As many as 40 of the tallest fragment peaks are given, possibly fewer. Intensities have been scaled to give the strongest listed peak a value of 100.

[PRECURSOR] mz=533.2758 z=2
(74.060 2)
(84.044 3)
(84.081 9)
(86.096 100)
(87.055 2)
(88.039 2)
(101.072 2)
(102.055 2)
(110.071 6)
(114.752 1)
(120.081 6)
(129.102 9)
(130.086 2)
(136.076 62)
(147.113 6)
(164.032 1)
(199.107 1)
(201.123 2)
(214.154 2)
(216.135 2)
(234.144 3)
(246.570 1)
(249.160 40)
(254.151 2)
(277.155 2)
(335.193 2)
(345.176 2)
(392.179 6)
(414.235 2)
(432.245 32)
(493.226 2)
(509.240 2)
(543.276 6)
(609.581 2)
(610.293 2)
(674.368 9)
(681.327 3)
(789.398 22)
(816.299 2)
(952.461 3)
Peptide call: LYDLEPTSK, 99%
PTMs: none
Calculated monoisotopic mass: 1064.5390 Da
Intensity explained: 89%
Bonds covered: 7 of 8
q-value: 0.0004
Protein: RNA polymerase sigma factor RpoD (rpoD, P55993)
Location: 314-322
Species: Helicobacter pylori
Measured neutral mass: 1064.537 Da
Ions assigned: immonium L/I 86.096; immonium Y 136.076; a2 249.160; y4 432.245; y7 789.398; immonium K-NH3 84.081; y6 674.368; y1-H2O 129.102; b3 392.179; y1 147.113; y5-H2O 543.276; y2 234.144; y8 952.461; immonium E-H2O 84.044; y3 335.193; immonium T 74.060; y4-H2O 414.235; y1-NH3 130.086; immonium D 88.039; b2 277.155; immonium E 102.055; y2-H2O 216.135; int. PT 199.107

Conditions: The sample: organism: Helicobacter pylori. The proteins underwent trypsin digestion.